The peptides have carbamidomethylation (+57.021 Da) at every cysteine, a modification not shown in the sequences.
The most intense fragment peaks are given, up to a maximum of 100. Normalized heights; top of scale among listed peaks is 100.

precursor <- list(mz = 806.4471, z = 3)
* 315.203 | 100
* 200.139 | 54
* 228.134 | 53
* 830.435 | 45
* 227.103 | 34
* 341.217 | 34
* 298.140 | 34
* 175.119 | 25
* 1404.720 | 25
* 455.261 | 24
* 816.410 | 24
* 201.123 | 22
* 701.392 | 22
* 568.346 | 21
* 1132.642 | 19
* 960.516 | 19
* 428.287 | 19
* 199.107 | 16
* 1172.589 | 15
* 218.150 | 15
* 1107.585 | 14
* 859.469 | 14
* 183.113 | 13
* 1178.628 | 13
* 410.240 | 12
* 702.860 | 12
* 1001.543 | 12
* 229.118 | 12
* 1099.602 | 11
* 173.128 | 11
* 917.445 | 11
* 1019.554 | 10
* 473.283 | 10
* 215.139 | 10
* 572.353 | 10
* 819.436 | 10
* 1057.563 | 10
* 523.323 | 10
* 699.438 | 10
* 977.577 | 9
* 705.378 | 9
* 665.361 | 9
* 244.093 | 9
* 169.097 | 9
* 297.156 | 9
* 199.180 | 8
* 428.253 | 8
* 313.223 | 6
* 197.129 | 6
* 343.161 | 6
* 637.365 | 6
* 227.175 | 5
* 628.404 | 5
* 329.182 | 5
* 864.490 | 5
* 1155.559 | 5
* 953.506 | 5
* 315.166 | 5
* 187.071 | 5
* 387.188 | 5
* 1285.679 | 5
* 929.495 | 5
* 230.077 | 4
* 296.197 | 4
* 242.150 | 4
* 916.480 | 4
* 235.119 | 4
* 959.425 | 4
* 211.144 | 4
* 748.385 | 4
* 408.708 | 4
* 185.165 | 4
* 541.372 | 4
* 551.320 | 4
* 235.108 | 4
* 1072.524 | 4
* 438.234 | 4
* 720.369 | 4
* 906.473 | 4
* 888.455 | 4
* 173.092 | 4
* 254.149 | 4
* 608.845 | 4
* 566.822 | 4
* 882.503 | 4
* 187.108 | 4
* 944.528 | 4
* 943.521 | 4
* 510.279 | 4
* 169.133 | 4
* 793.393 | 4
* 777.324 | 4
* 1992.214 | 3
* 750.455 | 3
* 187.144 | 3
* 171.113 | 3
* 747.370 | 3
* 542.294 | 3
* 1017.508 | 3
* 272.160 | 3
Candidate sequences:
  SALDPHVVSILIDNLEEVNAIR [0.85]
Precursor mass error: +9.6 ppm; Bonds covered: 15 of 21; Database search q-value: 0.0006; From protein: Metal dependent phosphohydrolase (COPRO5265_1350, B5Y5X2); Residues the ladder does not order: S1-L3, P5-V7, N19-I21
What each peak is:
830.435 y7
175.119 y1
701.392 y6
1132.642 b11
1172.589 y10
1001.543 b10-H2O
1019.554 b10
473.283 y4
572.353 y5
819.436 b8
1057.563 y9
343.161 internal IDN
1155.559 y10-NH3
387.188 b4
1285.679 y11
720.369 b7
906.473 b9
888.455 b9-H2O
254.149 b3-H2O
566.822 b11(2+)
944.528 y8 iso1
943.521 y8
510.279 b10(2+)
272.160 b3

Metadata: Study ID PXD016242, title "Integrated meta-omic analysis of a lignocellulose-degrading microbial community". Sample conditions: organism: SEM1b microbial consortium (Ruminiclostridium thermocellum, Coprothermobacter proteolyticus, Methanothermobacter thermautotrophicus and others); material: cells from culture; medium: spruce cellulose medium; time: 23 h. Digested with trypsin. Instrument and fragmentation method: Q Exactive, HCD.